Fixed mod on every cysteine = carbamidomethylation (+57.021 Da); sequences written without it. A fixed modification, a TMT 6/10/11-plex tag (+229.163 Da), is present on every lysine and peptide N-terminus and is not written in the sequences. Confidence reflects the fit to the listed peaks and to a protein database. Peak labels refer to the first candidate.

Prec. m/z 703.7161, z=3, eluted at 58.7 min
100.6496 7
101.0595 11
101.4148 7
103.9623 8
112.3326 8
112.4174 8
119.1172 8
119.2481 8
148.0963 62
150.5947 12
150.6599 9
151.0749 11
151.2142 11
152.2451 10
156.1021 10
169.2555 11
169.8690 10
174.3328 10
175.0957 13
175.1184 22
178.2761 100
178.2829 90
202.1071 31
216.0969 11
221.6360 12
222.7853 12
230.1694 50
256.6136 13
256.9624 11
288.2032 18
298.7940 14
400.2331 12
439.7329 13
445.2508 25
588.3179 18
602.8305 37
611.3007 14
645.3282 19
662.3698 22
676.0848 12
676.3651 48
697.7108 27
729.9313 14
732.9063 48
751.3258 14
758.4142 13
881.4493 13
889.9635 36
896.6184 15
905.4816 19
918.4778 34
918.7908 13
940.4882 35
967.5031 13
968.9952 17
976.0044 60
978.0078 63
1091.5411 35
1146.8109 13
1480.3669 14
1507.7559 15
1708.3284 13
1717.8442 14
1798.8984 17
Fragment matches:
y1 +R: 175.1184
y5: 445.2508
y7 +AE: 645.3282
y8 +I: 758.4142
y9 +F: 905.4816
y11 +GE: 1091.5411
b7++: 602.8305
b8++ +F: 676.3651
b9++ +I: 732.9063
b13++: 889.9635
b14++ +G: 918.4778
b13-NH3++: 881.4493
p-H2O+++: 697.7108
tag ion: 230.1694
Peptide call: TNSKEGEFIAEGGGVR, firm
Mods: only the fixed ones
Formula: C85[13C]8H151N23[15N]2O30
Calculated monoisotopic mass: 2108.1268 Da
Precursor mass error: -0.1 ppm
Intensity explained: 31%
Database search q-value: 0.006
Protein match: Fibrinogen alpha chain (FGA, P68213)
Measured neutral mass: 2108.126 Da

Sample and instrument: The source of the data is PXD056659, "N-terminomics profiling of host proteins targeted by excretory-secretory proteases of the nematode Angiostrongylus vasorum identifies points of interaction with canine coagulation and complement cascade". Species in the dataset: Canis lupus familiaris and Angiostrongylus vasorum. Sample conditions: material: plasma (citrate); health: healthy; tmt channels: Angiostrongylus vasorum ESP-treated and PBS control, 5 dogs each; extract: post-polymer N-terminal peptides (TAILS). Proteolytic enzyme: trypsin. Acquisition: HCD on Orbitrap Fusion Lumos.